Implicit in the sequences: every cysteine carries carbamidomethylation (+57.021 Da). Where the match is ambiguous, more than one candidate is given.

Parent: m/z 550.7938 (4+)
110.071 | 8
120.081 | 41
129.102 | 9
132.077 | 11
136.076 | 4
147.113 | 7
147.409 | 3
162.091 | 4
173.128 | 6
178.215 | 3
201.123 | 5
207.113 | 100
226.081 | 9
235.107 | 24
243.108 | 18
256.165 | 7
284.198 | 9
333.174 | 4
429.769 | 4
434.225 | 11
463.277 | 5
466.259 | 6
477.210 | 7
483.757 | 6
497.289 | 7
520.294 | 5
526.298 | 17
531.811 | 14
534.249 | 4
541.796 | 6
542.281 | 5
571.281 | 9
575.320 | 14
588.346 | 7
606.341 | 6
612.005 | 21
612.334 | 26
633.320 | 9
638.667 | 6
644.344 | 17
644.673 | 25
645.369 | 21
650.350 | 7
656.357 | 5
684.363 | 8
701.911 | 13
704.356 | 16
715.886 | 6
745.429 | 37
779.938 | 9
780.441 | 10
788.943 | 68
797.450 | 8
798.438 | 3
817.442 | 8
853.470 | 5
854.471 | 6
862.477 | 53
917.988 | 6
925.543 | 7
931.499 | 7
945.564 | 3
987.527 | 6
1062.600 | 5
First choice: SFNQFSSLNIHKIIHTGEK 99%
Theoretical neutral mass: 2199.1437 Da
Matched intensity: 68%
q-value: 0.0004
Matched peaks:
- immonium H, 110.071
- immonium F, 120.081
- y1-H2O, 129.102
- y1, 147.113
- internal SL-CO, 173.128
- internal SL, 201.123
- a2, 207.113
- b2, 235.107
- internal NQ, 243.108
- y3, 333.174
- y4, 434.225
- y8^2, 463.277
- b4, 477.210
- y13^3, 497.289
- y14^3, 526.298
- y9^2, 531.811
- y5, 571.281
- y15^3, 575.320
- y10^2, 588.346
- y11^2, 645.369
- y6, 684.363
- y12^2, 701.911
- y13^2, 745.429
- y14-H2O^2, 779.938
- y14-H2O^2+i, 780.441
- y14^2, 788.943
- y7, 797.450
- y15-H2O^2, 853.470
- y15^2, 862.477
- y16-NH3^2, 917.988
- y8, 925.543
- y9, 1062.600

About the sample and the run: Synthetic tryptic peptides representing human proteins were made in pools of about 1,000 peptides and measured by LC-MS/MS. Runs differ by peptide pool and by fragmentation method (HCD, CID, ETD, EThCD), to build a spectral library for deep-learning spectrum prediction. The fragmentation method was HCD, and the measurements were made on Orbitrap Fusion ETD. The sample consists of synthetic peptides.